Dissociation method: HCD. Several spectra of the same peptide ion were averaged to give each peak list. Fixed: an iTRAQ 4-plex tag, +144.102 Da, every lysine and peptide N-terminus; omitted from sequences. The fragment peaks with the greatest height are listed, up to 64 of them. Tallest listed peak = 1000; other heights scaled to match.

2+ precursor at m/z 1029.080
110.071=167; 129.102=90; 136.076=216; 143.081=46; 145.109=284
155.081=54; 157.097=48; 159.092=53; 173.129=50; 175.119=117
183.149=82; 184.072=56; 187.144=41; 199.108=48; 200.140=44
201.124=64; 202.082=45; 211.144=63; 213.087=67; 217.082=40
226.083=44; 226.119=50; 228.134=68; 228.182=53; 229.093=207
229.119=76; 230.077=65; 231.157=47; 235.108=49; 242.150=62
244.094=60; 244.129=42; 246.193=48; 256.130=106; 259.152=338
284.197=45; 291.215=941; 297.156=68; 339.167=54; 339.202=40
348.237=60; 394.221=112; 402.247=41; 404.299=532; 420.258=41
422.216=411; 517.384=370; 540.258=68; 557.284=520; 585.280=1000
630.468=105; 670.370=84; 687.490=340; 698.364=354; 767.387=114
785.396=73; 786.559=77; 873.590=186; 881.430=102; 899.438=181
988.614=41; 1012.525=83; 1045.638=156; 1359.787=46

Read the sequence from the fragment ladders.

The precursor sits at m/z 1029.080 with charge 2+, so the neutral mass is 2056.145 Da.

Reading from the C-terminal end, the y series starts at water plus a proton (19.018):
y1 291.215: +272.197 = K(+144.10)
y2 404.299: +113.084 = L/I
y3 517.384: +113.085 = L/I
y4 630.468: +113.084 = L/I
y5 687.490: +57.022 = G
y6 786.559: +99.069 = V
y7 873.590: +87.031 = S
y8 988.614: +115.024 = D
y9 1045.638: +57.024 = G
y(n) 1359.787: +314.149 = perhaps Q + W (order unknown)
MH+ minus the last y ion: 697.37 = an open gap

With a proton (1.007) as the starting point, the b ladder from the N-terminus reads:
b1 259.152: +258.145 = N with the terminal +144.10
b2 422.216: +163.064 = Y
b3 585.280: +163.064 = Y
b4 698.364: +113.084 = L/I
b5 785.396: +87.032 = S
b6 899.438: +114.042 = N
b7 1012.525: +113.087 = L/I

Matched peptide: NYYISNIGDSVGLLIK. Calculated mass: 2056.145 Da. The masses do not tell L from I, so that choice is not read from the ladders.

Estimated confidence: 99%
Assigned peaks: int(VG-CO) = 129.10; imm. Y = 136.08; intact tag = 145.11; int(VG) = 157.10; int(IS-CO) = 173.13; int(SN-H2O) = 184.07; int(NI-CO) = 200.14; int(IS) = 201.12; int(SN) = 202.08; int(SVG-H2O) = 226.12; int(NI) = 228.13; a1+ = 231.16; int(SVG) = 244.13; b1+ = 259.15; int(GLL) = 284.20; y1+ = 291.22; a2+ = 394.22; y2+ = 404.30; b2+ = 422.22; y3+ = 517.38; a3+ = 557.28; b3+ = 585.28; y4+ = 630.47; a4+ = 670.37; y5+ = 687.49; b4+ = 698.36; b5-H2O+ = 767.39; b5+ = 785.40; y6+ = 786.56; y7+ = 873.59; b6-H2O+ = 881.43; b6+ = 899.44; y8+ = 988.61; b7+ = 1012.53; y9+ = 1045.64; y12+ = 1359.79